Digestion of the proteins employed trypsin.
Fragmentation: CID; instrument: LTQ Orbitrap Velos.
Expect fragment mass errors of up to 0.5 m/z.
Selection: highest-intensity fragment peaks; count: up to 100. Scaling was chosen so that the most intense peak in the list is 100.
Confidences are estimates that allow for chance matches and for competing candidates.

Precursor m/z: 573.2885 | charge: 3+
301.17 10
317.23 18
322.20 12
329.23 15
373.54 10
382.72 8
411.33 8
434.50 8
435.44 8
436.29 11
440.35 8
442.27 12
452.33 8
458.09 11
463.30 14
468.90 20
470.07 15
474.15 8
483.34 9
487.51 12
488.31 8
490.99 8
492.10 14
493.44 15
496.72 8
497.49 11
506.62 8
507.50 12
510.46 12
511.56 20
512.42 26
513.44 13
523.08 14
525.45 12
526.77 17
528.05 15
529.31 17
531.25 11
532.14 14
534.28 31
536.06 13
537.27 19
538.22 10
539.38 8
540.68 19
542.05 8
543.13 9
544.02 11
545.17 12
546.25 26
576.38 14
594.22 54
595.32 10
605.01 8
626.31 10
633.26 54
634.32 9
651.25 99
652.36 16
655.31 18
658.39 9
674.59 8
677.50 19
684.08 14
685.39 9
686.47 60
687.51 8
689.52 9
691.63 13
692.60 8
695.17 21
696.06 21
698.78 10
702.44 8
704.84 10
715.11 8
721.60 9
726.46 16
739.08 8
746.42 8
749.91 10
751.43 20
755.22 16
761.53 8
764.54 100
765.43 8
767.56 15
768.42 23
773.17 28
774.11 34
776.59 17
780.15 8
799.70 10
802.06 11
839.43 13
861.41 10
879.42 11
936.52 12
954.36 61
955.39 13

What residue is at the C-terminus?
Arginine (R).

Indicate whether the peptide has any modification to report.
No, none to report.

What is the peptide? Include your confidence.
ATGVYYALDLGGTNFR
How sure: firm

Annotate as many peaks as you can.
764.54,y_7 or y_14-H2O++
651.25,y_6
954.36,b_9
686.47,y_12-H2O++
633.26,y_6-H2O or b_13-H2O++
594.22,y_5
534.28,b_10++
537.27,y_4
655.31,b_6
652.36,y_6 M+1
329.23,b_4
839.43,b_8
955.39,b_9 M+1
322.20,y_2
436.29,y_3
879.42,y_8
595.32,y_5 M+1
698.78,b_14++
496.72,y_9++
411.33,b_8-H2O++
440.35,y_8++
474.15,b_5-H2O

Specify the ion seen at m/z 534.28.
Ion: b_10++. m/z: 534.28. Corresponds to the first 10 residues (ATGVYYALDL), charge 2+.

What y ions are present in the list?
y2, y3, y4, y5, y6, y8 and y9.